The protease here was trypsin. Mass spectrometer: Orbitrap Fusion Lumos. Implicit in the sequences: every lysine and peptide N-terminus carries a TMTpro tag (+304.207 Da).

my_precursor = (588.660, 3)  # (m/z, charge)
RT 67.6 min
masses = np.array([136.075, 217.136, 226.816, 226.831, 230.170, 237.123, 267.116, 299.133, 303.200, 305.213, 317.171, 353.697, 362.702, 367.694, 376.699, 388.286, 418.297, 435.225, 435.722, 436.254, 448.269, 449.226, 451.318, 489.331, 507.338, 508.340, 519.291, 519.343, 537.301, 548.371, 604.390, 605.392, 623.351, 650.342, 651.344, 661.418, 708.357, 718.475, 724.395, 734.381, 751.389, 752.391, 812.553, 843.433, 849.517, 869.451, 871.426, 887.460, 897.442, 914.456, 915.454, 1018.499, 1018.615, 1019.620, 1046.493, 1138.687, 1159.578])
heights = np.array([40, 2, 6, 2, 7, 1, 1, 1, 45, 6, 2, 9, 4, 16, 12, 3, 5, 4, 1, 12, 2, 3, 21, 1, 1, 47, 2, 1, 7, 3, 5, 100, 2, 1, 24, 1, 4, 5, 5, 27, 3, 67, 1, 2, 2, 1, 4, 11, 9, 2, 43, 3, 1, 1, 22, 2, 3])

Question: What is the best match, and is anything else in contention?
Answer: MTNTYMLPGK
Confidence: 0.99

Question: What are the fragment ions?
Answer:
136.08 Y immonium
303.20 y3^2
305.21 whole tag
436.25 b1
451.32 y1
508.34 y2
519.29 b2-18
537.30 b2
605.39 y3
623.35 a3
651.34 b3
718.48 y4
724.40 a4
734.38 b4-18
752.39 b4
849.52 y5
887.46 a5
897.44 b5-18
915.45 b5
1018.50 a6
1046.49 b6
1159.58 b7

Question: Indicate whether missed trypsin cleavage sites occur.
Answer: Missed cleavages: none.